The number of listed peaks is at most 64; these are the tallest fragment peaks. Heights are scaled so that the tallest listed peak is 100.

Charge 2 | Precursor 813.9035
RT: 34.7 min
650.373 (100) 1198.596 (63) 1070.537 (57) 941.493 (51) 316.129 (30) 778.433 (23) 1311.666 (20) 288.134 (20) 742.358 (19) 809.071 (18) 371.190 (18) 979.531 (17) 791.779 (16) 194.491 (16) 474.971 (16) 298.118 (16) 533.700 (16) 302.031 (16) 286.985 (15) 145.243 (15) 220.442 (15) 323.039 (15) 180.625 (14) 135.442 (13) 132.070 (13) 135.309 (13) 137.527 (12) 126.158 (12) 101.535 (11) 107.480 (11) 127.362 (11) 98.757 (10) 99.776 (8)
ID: EWIQEYQPQIHR, probability 0.99
Mods: none; Molecular formula: C74H107N21O21; Mass error: -1.6 ppm; Share of listed intensity explained: 52%; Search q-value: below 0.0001; Observed mass: 1625.792 Da
What each peak is: 288.134 -> a2; 298.118 -> b2-H2O; 316.129 -> b2; 371.190 -> int(IQE); 650.373 -> y5; 778.433 -> y6; 941.493 -> y7; 1070.537 -> y8; 1198.596 -> y9

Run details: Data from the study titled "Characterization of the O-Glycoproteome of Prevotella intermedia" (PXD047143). The analysed material came from Prevotella intermedia ATCC 25611 = DSM 20706. Experimental condition: strain: ATCC 25611. The proteins had been digested by trypsin. The mass spectrometer used for acquisition was Orbitrap Fusion Lumos.